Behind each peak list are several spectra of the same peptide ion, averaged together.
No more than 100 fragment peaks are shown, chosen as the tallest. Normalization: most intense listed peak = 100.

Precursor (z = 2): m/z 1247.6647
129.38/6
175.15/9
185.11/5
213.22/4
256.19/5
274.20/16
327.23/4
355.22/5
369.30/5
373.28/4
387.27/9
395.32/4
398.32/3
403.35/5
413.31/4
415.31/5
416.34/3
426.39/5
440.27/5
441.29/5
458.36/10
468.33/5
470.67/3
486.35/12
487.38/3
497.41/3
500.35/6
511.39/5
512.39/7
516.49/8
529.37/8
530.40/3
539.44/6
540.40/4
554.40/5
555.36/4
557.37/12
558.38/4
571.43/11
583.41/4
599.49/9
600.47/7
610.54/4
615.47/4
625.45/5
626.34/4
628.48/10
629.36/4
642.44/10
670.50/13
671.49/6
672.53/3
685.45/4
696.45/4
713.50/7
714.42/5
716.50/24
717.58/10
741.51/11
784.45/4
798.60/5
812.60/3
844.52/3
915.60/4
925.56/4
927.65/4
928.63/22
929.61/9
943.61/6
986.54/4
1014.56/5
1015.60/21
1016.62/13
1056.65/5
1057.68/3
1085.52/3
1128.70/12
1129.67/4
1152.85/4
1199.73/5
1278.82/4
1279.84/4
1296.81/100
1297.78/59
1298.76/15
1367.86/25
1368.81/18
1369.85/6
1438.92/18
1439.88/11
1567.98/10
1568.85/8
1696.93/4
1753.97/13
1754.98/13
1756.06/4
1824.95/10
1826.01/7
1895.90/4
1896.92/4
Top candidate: LVMAALAAGEEAAPALSPDTVIEVR (confidence 0.99)
Chemical formula: C109H184N28O36S | Theoretical neutral mass: 2493.3149 Da
Assignments: y(1) 175.15 | b(2) 213.22 | y(2)-H2O 256.19 | y(2) 274.20 | a(4) 387.27 | b(4)-NH3 398.32 | y(3) 403.35 | b(4) 415.31 | a(5) 458.36 | b(5)-H2O 468.33 | b(5) 486.35 | b(5)+i 487.38 | y(4) 516.49 | a(6) 571.43 | b(6) 599.49 | y(5) 615.47 | a(7) 642.44 | b(7) 670.50 | b(7)+i 671.49 | a(8) 713.50 | y(6) 716.50 | y(6)+i 717.58 | b(8) 741.51 | y(15)²⁺ 784.45 | b(9) 798.60 | b(10) 927.65 | y(8) 928.63 | y(8)+i 929.61 | y(9) 1015.60 | y(9)+i 1016.62 | b(11) 1056.65 | b(11)+i 1057.68 | y(10) 1128.70 | y(10)+i 1129.67 | y(11) 1199.73 | y(12)-H2O 1278.82 | y(12)-NH3 1279.84 | y(12) 1296.81 | y(12)+i 1297.78 | y(13) 1367.86 | y(13)+i 1368.81 | y(14) 1438.92 | y(14)+i 1439.88 | y(15) 1567.98 | y(15)+i 1568.85 | y(16) 1696.93 | y(17) 1753.97 | y(17)+i 1754.98 | y(18) 1824.95 | y(18)+i 1826.01

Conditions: The sample was prepared from Zea mays. Tandem mass spectra were obtained by HCD. MS2 resolution: low (0.5 m/z tolerance).